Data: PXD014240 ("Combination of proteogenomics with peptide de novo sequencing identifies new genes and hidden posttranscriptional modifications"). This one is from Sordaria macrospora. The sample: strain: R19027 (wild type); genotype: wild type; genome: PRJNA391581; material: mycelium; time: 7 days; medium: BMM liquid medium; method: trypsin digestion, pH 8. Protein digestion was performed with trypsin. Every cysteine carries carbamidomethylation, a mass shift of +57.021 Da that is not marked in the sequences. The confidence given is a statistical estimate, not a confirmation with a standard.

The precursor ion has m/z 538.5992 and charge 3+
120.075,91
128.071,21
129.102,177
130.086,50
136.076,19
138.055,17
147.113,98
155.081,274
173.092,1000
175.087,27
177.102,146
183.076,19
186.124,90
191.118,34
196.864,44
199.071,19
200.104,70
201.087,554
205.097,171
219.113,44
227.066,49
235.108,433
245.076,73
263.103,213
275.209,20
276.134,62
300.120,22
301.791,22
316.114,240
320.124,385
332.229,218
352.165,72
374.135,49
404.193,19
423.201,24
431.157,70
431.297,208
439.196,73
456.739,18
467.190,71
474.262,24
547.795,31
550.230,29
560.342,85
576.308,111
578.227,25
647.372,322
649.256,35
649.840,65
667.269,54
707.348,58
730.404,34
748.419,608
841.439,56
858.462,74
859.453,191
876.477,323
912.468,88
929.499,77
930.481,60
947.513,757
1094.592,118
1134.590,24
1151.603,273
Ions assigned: 129.102 (y1-H2O), 130.086 (y1-NH3), 147.113 (y1), 173.092 (a2), 177.102 (internal FG-CO), 183.076 (b2-H2O), 186.124 (internal GK), 191.118 (internal FA-CO), 200.104 (internal AQ), 201.087 (b2), 205.097 (internal FG), 219.113 (internal FA), 227.066 (internal ED-H2O), 235.108 (internal DF-CO), 245.076 (internal ED), 263.103 (internal DF), 275.209 (y2), 276.134 (internal GFA), 316.114 (b3), 320.124 (internal DFG), 332.229 (y3), 352.165 (internal FGF), 404.193 (internal GFAQ), 423.201 (internal FGFA), 431.297 (y4), 467.190 (internal DFGF), 474.262 (y9 2+), 547.795 (y10 2+), 560.342 (y5), 576.308 (y11 2+), 647.372 (y6), 649.256 (b6-H2O), 649.840 (y12 2+), 667.269 (b6), 707.348 (y13 2+), 730.404 (y7-H2O), 748.419 (y7), 858.462 (y8-H2O), 859.453 (y8-NH3), 876.477 (y8), 929.499 (y9-H2O), 930.481 (y9-NH3), 947.513 (y9), 1094.592 (y10), 1151.603 (y11)
Peptide call: AEDFGFAQTSEVGKK, probability 0.99
Chemical formula: C71H108N18O25 | Calculated monoisotopic mass: 1612.7733 Da | Bonds covered: 13 of 14 | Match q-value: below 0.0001 | Protein: VOC domain-containing protein (SMACR_03010, A0A8S8ZFN0) | Termini: one end was not made by the enzyme | Residues whose order the peaks leave open: A1-E2